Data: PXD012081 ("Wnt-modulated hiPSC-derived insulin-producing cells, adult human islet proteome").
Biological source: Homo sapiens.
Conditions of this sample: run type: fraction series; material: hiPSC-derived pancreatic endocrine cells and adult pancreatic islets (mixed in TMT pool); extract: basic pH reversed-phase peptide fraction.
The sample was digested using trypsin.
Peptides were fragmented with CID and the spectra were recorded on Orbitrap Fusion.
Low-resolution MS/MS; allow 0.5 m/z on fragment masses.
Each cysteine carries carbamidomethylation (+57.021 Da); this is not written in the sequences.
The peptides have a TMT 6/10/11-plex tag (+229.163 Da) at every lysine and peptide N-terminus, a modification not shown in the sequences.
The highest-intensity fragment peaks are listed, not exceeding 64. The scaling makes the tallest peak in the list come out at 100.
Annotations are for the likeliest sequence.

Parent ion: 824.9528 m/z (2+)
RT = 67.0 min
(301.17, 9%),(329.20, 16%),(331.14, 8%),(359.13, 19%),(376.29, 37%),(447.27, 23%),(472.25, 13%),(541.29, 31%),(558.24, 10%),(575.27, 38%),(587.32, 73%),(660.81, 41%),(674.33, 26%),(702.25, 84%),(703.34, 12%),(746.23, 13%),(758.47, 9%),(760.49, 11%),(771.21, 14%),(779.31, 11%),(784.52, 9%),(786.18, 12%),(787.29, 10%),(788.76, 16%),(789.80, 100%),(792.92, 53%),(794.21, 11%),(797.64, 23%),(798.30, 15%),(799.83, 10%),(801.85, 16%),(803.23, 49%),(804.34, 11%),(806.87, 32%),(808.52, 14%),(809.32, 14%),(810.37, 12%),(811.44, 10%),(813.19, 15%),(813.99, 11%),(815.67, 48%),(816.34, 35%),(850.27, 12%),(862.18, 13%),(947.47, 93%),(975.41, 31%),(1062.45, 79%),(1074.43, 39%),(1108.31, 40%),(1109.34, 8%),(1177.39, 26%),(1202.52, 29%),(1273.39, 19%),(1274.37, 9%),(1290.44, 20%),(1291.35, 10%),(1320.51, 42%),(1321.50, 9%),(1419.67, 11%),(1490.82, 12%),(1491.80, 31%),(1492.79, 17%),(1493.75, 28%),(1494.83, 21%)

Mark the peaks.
{"331.14": "a1", "359.13": "b1", "376.29": "y1", "447.27": "y2", "472.25": "b2", "558.24": "y3-NH3", "575.27": "y3", "587.32": "b3", "674.33": "y4", "702.25": "b4", "703.34": "b4 M+1", "815.67": "prec-H2O++", "862.18": "b5", "947.47": "y6", "975.41": "b6", "1062.45": "y7", "1074.43": "b7", "1177.39": "y8", "1202.52": "b8"}

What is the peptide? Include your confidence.
* EIDDCLVQAK [confident, 99%]

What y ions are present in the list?
y1, y2, y3, y4, y6, y7 and y8.

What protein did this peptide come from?
Receptor expression-enhancing protein 1 (REEP1, Q9H902), residues 102 to 111.

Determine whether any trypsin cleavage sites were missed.
Missed cleavages: none.

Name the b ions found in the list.
b1, b2, b3, b4, b5, b6, b7 and b8.